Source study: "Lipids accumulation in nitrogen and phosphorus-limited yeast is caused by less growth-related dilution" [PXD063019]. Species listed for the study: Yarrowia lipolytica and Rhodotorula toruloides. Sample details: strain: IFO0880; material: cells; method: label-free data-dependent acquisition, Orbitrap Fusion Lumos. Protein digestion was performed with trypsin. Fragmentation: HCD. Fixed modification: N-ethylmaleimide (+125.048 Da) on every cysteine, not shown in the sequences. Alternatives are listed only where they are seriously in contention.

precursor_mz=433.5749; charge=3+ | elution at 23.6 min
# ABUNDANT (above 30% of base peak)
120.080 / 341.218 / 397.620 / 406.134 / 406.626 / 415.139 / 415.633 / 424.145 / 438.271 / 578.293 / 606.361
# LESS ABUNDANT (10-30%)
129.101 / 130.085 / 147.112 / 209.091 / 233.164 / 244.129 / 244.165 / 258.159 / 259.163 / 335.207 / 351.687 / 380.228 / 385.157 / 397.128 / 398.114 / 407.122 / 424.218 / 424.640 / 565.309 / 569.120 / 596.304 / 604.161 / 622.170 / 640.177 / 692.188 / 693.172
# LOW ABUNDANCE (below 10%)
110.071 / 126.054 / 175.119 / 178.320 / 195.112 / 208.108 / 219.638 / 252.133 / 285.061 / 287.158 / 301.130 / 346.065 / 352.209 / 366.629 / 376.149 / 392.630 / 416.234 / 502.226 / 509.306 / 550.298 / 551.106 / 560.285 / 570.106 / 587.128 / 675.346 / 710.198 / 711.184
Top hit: ESKPPGPPAPPPK
Estimated probability: 0.99
Modified residues: none
Formula: C60H95N15O17
Calculated monoisotopic mass: 1297.7030 Da
Backbone bonds with an ion: 7 of 12
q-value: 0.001
Order not shown by the fragments: E1-G6
Interpreted peaks:
  578.293 b6-H2O
  438.271 y4
  606.361 y6
  341.218 y3
  147.112 y1
  129.101 y1-H2O
  424.218 b4-H2O
  244.165 y2
  380.228 int(KPPG)
  596.304 b6
  130.085 y1-NH3
  675.346 b7-H2O
  352.209 y7++
  252.133 int(PPG)
  509.306 y5
  219.638 y4++